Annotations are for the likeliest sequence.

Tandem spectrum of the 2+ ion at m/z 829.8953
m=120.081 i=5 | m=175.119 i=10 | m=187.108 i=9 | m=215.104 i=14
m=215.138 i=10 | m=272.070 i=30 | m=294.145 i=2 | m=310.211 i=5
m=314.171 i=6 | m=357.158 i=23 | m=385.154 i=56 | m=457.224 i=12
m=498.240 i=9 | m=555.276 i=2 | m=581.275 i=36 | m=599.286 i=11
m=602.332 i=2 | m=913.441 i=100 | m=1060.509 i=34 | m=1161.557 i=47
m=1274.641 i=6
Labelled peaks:
120.081: imm. F
175.119: y1
215.138: internal-IT
272.070: b2
357.158: a3
385.154: b3
457.224: y7²⁺
498.240: b4
555.276: y4
599.286: b5
913.441: y7
1060.509: y8
1274.641: y10
Potential peptides:
- (pyro)-QC(cam)IITFPNFGHWR (99%)
Modified residues: cyclisation to pyroglutamate on the N-terminus and carbamidomethylation on C2
Formula: C78H107N21O18S
Calculated mass: 1657.7824 Da
Mass error: -3.8 ppm
Bond coverage: 7 of 12
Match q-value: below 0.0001
Protein: Methionine biosynthesis protein MetW (metW, Q88CT2)
Location: 111-123
Protein's organism: Pseudomonas putida
Measured neutral mass: 1657.776 Da
Residues the ladder does not order: Q1-C2, P7-F9, G10-W12

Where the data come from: The material is from Pseudomonas putida KT2440. Recorded for this sample: strain: PaW85 (KT2440 isogenic); material: whole cells; genotype: rluA deletion; medium: M9 glucose + casamino acids; time: mid-log phase. The protease here was trypsin. Instrument for these spectra: LTQ Orbitrap XL.